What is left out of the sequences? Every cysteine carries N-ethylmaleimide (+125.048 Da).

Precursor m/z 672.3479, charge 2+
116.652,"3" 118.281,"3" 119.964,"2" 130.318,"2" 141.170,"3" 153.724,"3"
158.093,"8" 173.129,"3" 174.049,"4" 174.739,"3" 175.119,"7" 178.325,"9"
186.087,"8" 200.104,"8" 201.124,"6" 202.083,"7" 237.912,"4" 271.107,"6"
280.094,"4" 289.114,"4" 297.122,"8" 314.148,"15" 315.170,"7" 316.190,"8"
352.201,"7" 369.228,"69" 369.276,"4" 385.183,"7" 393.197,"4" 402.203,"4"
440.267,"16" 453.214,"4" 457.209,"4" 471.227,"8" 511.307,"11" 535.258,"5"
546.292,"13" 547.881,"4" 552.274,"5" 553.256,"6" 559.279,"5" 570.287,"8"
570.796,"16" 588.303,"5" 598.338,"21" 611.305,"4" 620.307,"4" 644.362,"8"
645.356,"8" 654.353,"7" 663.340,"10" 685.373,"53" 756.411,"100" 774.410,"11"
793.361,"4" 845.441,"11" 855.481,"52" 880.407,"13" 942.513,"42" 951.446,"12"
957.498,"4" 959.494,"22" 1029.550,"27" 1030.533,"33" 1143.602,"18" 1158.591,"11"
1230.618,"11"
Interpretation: LSNSSVASSAAPPR
Probability: 99%
Mods: none
Calculated monoisotopic mass: 1342.6841 Da
Intensity explained: 61%
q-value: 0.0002
Residues the ladder does not order: none
Marked peaks:
| m/z | ion |
|---|---|
| 756.411 | y8 |
| 369.228 | y3 |
| 685.373 | y7 |
| 855.481 | y9 |
| 942.513 | y10 |
| 1029.550 | y11 |
| 598.338 | y6 |
| 1143.602 | y12 |
| 440.267 | y4 |
| 1230.618 | y13 |
| 511.307 | y5 |
| 663.340 | precursor-H2O 2+ |
| 158.093 | y1-NH3 |
| 570.287 | b6-H2O |
| 471.227 | b5-H2O |
| 352.201 | y3-NH3 |
| 175.119 | y1 |
| 315.170 | b3 |
| 202.083 | int SN |
| 385.183 | b4-NH3 |
| 201.124 | b2 |
| 588.303 | b6 |
| 402.203 | b4 |
| 173.129 | a2 |

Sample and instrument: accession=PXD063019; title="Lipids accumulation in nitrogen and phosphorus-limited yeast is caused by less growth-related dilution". The study covers Yarrowia lipolytica and Rhodotorula toruloides. For digestion, trypsin was used. Fragmentation: HCD.